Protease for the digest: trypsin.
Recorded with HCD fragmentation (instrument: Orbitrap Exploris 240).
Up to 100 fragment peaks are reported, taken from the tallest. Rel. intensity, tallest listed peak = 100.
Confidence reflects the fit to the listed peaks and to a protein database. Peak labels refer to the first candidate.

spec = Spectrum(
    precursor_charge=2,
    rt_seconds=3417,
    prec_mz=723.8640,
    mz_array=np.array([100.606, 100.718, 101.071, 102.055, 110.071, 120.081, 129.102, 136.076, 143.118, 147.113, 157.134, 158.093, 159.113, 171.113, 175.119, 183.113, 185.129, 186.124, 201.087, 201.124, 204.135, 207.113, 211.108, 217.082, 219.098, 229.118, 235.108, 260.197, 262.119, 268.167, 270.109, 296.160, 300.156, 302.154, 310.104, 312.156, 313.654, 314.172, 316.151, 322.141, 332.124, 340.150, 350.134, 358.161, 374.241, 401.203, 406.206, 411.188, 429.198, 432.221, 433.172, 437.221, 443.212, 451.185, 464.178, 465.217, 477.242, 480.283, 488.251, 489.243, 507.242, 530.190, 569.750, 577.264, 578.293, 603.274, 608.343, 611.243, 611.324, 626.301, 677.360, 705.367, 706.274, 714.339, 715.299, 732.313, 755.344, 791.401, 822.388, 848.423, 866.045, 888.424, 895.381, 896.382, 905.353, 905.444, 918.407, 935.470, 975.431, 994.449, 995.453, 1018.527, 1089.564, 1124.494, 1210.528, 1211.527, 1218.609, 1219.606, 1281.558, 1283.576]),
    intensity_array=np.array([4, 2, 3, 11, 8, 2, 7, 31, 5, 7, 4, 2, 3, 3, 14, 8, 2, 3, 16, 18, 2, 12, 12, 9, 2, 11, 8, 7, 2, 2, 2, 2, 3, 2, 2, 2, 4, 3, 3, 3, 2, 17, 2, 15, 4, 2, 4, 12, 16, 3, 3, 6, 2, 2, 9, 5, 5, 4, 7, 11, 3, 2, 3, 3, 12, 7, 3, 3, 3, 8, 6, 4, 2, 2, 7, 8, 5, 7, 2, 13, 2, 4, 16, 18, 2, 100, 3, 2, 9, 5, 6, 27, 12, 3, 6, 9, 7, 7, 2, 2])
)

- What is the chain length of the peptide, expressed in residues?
  Its length is 15 residues.

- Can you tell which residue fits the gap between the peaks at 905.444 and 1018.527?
  The step is 113.083; leucine or isoleucine (L/I) has residue mass 113.084 and matches it.

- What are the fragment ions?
  175.119: y1+ +R; 578.293: y6+; 677.360: y7+ +V; 791.401: y8+ +N; 848.423: y9+ +G; 905.444: y10+ +G; 1018.527: y11+ +I; 1089.564: y12+ +A; 1218.609: y13+ +E; 229.118: b2+ +EV; 358.161: b3+ +E; 429.198: b4+ +A; 158.093: y1-NH3+; 888.424: y10-NH3+; 211.108: b2-H2O+; 340.150: b3-H2O+; 411.188: b4-H2O+; 102.055: a1+; 201.124: a2+; 401.203: a4+; 143.118: int. IG-CO; 157.134: int. AI-CO; 171.113: int. IG; 185.129: int. AI; 201.087: int. EA; 296.160: int. EAI-H2O; 300.156: int. VEA; 314.172: int. EAI; 1219.606: y13+ isotope

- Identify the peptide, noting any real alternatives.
  EVEAIGGNVSASASR
Confidence: firm